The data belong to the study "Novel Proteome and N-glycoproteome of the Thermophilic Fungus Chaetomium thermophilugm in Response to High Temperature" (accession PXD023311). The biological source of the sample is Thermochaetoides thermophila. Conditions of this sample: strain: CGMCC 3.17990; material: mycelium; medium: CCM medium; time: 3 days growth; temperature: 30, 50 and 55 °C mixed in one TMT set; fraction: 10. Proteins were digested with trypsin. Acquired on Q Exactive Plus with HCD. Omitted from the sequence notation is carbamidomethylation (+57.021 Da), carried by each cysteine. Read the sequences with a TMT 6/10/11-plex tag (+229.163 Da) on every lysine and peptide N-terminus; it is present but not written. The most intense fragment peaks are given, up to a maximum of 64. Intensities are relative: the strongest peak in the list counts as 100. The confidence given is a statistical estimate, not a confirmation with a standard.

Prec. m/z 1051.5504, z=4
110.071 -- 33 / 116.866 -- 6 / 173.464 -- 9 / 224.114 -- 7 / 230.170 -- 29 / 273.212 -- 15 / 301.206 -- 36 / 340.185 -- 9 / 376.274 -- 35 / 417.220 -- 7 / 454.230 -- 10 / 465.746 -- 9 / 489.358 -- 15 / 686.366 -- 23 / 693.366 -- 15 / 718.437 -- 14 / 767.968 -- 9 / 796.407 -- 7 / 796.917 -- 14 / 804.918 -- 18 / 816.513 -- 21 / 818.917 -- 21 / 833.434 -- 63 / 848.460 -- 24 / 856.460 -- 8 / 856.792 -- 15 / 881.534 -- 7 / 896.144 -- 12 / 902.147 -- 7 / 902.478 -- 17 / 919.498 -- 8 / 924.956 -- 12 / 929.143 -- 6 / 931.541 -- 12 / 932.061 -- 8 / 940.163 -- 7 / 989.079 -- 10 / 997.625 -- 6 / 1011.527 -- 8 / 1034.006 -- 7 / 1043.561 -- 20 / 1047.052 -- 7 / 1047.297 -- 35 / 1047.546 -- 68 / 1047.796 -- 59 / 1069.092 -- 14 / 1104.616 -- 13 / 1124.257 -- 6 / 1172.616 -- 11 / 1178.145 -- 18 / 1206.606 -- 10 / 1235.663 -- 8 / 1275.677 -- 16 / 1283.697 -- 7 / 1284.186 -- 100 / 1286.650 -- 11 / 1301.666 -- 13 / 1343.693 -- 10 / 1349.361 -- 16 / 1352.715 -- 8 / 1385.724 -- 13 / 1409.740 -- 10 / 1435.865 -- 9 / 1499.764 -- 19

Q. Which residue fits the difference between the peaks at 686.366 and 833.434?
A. The residue matching the gap of 147.068 is phenylalanine (F), residue mass 147.068.

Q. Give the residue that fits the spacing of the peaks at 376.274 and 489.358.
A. The interval measures 113.084 and matches leucine or isoleucine (L/I), residue mass 113.084.

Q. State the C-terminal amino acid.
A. Lysine [K].

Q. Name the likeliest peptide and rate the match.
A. APSSNFPIENVNHPDFACNTNIVFKDNNVIK [0.99]

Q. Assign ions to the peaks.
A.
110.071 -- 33 [immonium H] / 116.866 -- 6 [?] / 173.464 -- 9 [?] / 224.114 -- 7 [?] / 230.170 -- 29 [tag ion] / 273.212 -- 15 [a1] / 301.206 -- 36 [b1] / 340.185 -- 9 [int. PIE] / 376.274 -- 35 [y1] / 417.220 -- 7 [?] / 454.230 -- 10 [int. PIEN] / 465.746 -- 9 [?] / 489.358 -- 15 [y2] / 686.366 -- 23 [b5] / 693.366 -- 15 [?] / 718.437 -- 14 [y8++] / 767.968 -- 9 [y9++] / 796.407 -- 7 [?] / 796.917 -- 14 [?] / 804.918 -- 18 [?] / 816.513 -- 21 [y5] / 818.917 -- 21 [b13++] / 833.434 -- 63 [b6] / 848.460 -- 24 [?] / 856.460 -- 8 [y18+++] / 856.792 -- 15 [y18+++ iso1] / 881.534 -- 7 [y11++] / 896.144 -- 12 [?] / 902.147 -- 7 [y19+++] / 902.478 -- 17 [y19+++ iso1] / 919.498 -- 8 [?] / 924.956 -- 12 [b15++] / 929.143 -- 6 [?] / 931.541 -- 12 [y6] / 932.061 -- 8 [y12++] / 940.163 -- 7 [y20+++] / 989.079 -- 10 [y13++] / 997.625 -- 6 [?] / 1011.527 -- 8 [?] / 1034.006 -- 7 [b17++] / 1043.561 -- 20 [?] / 1047.052 -- 7 [parent-H2O++++] / 1047.297 -- 35 [parent-NH3++++] / 1047.546 -- 68 [parent-NH3++++ iso1] / 1047.796 -- 59 [parent-NH3++++ iso2] / 1069.092 -- 14 [y14++] / 1104.616 -- 13 [y15++] / 1124.257 -- 6 [y25+++] / 1172.616 -- 11 [b9] / 1178.145 -- 18 [y16++] / 1206.606 -- 10 [?] / 1235.663 -- 8 [y17++] / 1275.677 -- 16 [y18-NH3++] / 1283.697 -- 7 [?] / 1284.186 -- 100 [y18++] / 1286.650 -- 11 [b10] / 1301.666 -- 13 [y30+++] / 1343.693 -- 10 [?] / 1349.361 -- 16 [?] / 1352.715 -- 8 [y19++] / 1385.724 -- 13 [b11] / 1409.740 -- 10 [y20++] / 1435.865 -- 9 [y8] / 1499.764 -- 19 [b12]